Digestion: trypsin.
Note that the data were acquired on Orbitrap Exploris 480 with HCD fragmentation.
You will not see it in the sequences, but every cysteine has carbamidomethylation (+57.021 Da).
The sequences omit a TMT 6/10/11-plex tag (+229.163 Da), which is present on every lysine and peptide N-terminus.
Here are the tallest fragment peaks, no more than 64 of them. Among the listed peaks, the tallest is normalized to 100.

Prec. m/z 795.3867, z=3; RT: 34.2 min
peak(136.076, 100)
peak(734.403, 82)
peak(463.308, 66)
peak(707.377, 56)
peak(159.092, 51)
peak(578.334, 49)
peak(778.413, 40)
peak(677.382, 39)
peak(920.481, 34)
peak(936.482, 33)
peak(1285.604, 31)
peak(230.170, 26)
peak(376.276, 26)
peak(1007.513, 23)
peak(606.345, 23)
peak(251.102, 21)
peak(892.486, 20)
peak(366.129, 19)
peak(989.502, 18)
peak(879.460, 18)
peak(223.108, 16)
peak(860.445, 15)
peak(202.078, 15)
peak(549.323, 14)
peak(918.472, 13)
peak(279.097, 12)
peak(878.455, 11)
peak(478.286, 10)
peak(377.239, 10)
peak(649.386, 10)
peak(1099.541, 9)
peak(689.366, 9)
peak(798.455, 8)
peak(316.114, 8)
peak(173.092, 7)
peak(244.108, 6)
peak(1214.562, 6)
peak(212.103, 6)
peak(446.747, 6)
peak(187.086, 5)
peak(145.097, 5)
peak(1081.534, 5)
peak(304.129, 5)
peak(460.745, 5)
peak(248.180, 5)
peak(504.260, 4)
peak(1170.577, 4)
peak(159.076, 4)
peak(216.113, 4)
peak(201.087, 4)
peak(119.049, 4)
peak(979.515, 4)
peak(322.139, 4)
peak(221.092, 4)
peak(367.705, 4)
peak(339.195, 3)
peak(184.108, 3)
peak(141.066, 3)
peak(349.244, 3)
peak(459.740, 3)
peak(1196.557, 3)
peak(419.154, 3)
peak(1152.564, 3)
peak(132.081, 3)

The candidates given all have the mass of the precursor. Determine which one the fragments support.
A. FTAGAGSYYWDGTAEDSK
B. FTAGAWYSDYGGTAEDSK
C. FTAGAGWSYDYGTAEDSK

Choice C, FTAGAGWSYDYGTAEDSK. Ion matches (b and y): 13 for A, 12 for B and 19 for C.

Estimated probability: 99%
Annotated peaks:
136.076: Imm-Y
141.066: int(GT-H2O)
145.097: int(TA-CO)
159.076: int(GT)
159.092: Imm-W
173.092: int(TA)
201.087: int(AE)
216.113: int(GW-CO)
221.092: int(YG)
223.108: int(SY-CO)
230.170: whole tag
244.108: int(GW)
251.102: int(SY)
279.097: int(YD)
304.129: int(YGT-H2O)
316.114: int(AED)
322.139: int(YGT)
349.244: a1
366.129: int(SYD)
376.276: y1
377.239: b1
459.740: y7-H2O++
463.308: y2
478.286: b2
549.323: b3
578.334: y3
606.345: b4
649.386: a5
677.382: b5
689.366: y4-H2O
707.377: y4
734.403: b6
778.413: y5
879.460: y6
892.486: a7
918.472: y7-H2O
920.481: b7
936.482: y7
979.515: a8
989.502: b8-H2O
1007.513: b8
1081.534: y8-H2O
1099.541: y8
1152.564: b9-H2O
1170.577: b9
1196.557: y9-H2O
1214.562: y9
1285.604: b10